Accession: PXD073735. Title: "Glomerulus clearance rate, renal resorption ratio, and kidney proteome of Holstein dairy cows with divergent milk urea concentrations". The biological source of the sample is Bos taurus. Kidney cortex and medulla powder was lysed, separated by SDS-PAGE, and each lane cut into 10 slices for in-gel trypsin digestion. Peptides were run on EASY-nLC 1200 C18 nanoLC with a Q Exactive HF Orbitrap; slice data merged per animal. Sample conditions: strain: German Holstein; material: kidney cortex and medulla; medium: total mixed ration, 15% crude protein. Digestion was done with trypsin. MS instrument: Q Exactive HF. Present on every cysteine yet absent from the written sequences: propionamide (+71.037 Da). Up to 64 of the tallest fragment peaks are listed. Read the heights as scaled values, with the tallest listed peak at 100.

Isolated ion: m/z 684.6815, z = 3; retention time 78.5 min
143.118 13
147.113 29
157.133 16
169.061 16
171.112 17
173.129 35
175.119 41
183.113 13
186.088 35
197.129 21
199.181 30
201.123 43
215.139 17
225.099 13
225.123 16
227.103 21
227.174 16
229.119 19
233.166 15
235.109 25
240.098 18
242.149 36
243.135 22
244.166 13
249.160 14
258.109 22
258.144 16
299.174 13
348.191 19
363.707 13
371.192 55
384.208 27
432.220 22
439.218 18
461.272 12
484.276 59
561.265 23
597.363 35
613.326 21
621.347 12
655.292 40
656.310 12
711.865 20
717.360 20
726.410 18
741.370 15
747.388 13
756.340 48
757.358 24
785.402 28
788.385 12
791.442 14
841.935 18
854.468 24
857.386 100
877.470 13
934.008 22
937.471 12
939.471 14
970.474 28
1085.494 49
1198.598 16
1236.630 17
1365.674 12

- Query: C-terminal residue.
  K, that is, lysine.

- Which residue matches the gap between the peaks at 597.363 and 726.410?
  Taking the difference yields 129.047, in agreement with glutamate (E), residue mass 129.043.

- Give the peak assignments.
  147.113 = y1, 225.123 = b2-NH3, 242.149 = b2, 258.144 = y2-H2O, 371.192 = b3, 439.218 = y3, 484.276 = b4, 597.363 = b5, 655.292 = y5, 726.410 = b6, 756.340 = y6, 854.468 = b7, 857.386 = y7, 970.474 = y8, 1085.494 = y9, 1198.598 = y10

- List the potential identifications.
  {"IQEIIEQLDITTSEYEK": 0.99}

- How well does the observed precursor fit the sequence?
  Computed m/z 684.6843, giving -4.1 ppm error.

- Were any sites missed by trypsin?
  Count: 0.